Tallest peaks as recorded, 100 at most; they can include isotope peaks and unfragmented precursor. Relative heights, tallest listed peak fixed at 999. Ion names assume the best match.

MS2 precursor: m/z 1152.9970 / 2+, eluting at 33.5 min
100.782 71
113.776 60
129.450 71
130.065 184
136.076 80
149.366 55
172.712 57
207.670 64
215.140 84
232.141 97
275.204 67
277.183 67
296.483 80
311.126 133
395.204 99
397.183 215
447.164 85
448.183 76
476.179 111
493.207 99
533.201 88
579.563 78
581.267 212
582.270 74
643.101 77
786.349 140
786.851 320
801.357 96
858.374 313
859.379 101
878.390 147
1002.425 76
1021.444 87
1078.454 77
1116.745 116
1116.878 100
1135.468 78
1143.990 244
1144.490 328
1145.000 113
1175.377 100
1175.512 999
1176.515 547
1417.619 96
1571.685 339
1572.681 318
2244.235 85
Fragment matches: 232.141 y2 | 395.204 y3 | 581.267 y5 | 801.357 y7 | 858.374 y8 | 1021.444 y9 | 1078.454 y10 | 1175.512 y11 | 1417.619 y14 | 1571.685 y16 | 786.349 y16^2+ | 878.390 y18^2+ | 493.207 b5 | 1002.425 b12 | 476.179 b5-NH3 | 533.201 b6-NH3 | 1143.990 precursor-H2O^2+ | 397.183 internal PGGGQ | 136.076 immonium Y | 582.270 y5 isotope | 859.379 y8 isotope | 1144.490 precursor-H2O^2+ isotope | 1145.000 precursor-H2O^2+ 2nd isotope | 1176.515 y11 isotope | 1572.681 y16 isotope
Likeliest peptide: QSGGYGPSPGGGQPGYGGYGEYGR
Match probability: 0.99
Modified residues: none | Chemical formula: C100H137N29O35 | From protein: FHA domain-containing protein FhaA (fhaA, P71590) | Protein positions: 300-323 | Protein's organism: Mycobacterium tuberculosis | Observed mass: 2303.979 Da

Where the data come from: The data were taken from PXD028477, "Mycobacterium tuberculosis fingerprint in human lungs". The study's record names Homo sapiens and Mycobacterium tuberculosis H37Rv. Conditions of this sample: material: exhaled breath condensate; extract: total protein, trypsin digest. Digestion was done with trypsin. Tandem mass spectra were obtained on Q Exactive HF-X.